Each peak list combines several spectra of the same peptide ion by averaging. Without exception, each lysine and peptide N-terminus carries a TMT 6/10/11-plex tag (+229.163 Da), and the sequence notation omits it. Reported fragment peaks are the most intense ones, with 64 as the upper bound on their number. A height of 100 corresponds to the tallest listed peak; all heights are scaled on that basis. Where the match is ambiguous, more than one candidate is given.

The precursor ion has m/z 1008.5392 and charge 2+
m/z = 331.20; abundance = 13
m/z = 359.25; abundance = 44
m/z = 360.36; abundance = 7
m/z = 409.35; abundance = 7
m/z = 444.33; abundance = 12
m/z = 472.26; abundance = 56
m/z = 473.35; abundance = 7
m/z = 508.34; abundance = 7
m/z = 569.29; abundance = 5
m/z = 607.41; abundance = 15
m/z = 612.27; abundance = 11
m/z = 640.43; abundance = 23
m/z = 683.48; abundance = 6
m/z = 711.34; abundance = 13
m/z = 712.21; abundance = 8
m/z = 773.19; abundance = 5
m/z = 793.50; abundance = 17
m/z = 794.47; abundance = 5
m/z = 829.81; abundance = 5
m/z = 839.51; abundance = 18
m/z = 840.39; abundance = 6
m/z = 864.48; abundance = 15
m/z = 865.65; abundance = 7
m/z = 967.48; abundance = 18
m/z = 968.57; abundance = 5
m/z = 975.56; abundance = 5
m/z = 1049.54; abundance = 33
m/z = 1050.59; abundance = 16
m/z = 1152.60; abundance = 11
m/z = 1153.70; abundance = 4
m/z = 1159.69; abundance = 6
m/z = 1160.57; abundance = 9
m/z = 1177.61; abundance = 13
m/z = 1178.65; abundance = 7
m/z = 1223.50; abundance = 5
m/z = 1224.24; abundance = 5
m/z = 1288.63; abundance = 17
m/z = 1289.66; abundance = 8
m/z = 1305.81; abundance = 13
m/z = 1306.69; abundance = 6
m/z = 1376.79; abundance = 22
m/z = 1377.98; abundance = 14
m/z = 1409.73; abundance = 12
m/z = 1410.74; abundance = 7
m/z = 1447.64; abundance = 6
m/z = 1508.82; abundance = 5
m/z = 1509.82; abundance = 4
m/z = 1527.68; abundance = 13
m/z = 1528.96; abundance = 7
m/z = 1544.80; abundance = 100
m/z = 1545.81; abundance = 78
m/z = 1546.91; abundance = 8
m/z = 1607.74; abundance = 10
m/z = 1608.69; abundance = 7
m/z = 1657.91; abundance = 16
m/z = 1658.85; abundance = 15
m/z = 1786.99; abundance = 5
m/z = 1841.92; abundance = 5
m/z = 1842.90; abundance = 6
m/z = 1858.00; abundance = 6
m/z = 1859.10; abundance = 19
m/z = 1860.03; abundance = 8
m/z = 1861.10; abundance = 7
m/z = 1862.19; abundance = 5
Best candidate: ELPAAQQGQAGEVVYAR - 0.99
Modified residues: only the fixed ones; Share of listed intensity explained: 89%; Cleavages seen: 13 of 16; Order not shown by the fragments: G8-Q9, G11-E12, Y15-A16
Peak labels: {"409.35": "y(3)+ +YAR", "508.34": "y(4)+ +V", "607.41": "y(5)+ +V", "793.50": "y(7)+ +GE", "864.48": "y(8)+ +A", "1049.54": "y(10)+ +GQ", "1177.61": "y(11)+ +Q", "1305.81": "y(12)+ +Q", "1376.79": "y(13)+ +A", "1447.64": "y(14)+ +A", "1544.80": "y(15)+ +P", "773.19": "y(15)++", "1657.91": "y(16)+ +L", "359.25": "b(1)+ +E", "472.26": "b(2)+ +L", "569.29": "b(3)+ +P", "640.43": "b(4)+ +A", "711.34": "b(5)+ +A", "839.51": "b(6)+ +Q", "967.48": "b(7)+ +Q", "1152.60": "b(9)+ +GQ", "1409.73": "b(12)+ +AGE", "1508.82": "b(13)+ +V", "1607.74": "b(14)+ +V", "1841.92": "b(16)+ +YA", "975.56": "y(9)-NH3+", "1159.69": "y(11)-H2O+", "1160.57": "y(11)-NH3+", "1288.63": "y(12)-NH3+", "1527.68": "y(15)-NH3+", "331.20": "a(1)+", "444.33": "a(2)+", "683.48": "a(5)+", "360.36": "b(1)+ 13C", "473.35": "b(2)+ 13C", "794.47": "y(7)+ 13C", "840.39": "b(6)+ 13C", "865.65": "y(8)+ 13C", "968.57": "b(7)+ 13C", "1050.59": "y(10)+ 13C", "1153.70": "b(9)+ 13C", "1178.65": "y(11)+ 13C", "1289.66": "y(12)-NH3+ 13C", "1306.69": "y(12)+ 13C", "1377.98": "y(13)+ 13C", "1410.74": "b(12)+ 13C", "1509.82": "b(13)+ 13C", "1545.81": "y(15)+ 13C", "1608.69": "b(14)+ 13C", "1658.85": "y(16)+ 13C", "1842.90": "b(16)+ 13C"}

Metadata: The sample was obtained from Zea mays. Fragmentation | CID. Fragments were measured at unit resolution, so match them within 0.5 m/z.